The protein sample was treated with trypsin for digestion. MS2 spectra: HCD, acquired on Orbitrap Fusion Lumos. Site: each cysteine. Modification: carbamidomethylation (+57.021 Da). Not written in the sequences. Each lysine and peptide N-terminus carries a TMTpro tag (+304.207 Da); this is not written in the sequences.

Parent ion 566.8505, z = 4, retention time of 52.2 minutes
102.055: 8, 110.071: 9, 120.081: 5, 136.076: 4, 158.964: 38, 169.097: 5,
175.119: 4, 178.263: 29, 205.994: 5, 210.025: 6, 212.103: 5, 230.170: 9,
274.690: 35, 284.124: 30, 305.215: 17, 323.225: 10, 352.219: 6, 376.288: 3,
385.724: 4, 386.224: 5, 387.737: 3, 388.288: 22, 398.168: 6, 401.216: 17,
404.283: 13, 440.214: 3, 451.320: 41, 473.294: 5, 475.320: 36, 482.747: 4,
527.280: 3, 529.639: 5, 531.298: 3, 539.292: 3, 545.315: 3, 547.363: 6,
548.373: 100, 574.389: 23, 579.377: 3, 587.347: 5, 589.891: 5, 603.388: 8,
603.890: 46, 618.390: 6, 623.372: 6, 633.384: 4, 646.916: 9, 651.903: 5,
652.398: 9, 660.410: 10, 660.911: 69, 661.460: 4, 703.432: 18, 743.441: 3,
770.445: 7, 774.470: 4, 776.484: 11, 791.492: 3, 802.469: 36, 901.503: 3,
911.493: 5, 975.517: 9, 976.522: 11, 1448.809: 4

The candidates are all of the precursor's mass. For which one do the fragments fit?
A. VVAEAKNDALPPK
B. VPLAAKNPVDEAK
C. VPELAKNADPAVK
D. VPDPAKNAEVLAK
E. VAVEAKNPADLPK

E fits best. The b and y ion matches total 9 for A, 2 for B, 2 for C, 3 for D and 13 for E.

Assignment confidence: 99%
Assigned peaks:
y2 548.373
b7 2+ 660.911
b6 2+ 603.890
y1 451.320
b2 475.320
b10 2+ 802.469
y2 2+ 274.690
int. PAD 284.124
b3 574.389
b4 703.432
intact tag 305.215
b1 404.283
y4 776.484
b7-NH3 2+ 652.398
imm(E) 102.055
int. AKN 618.390
int. NPAD 398.168
b7-H2O 2+ 651.903
int. NP 212.103
int. PA 169.097
b5 774.470
y3 661.460
a1 376.288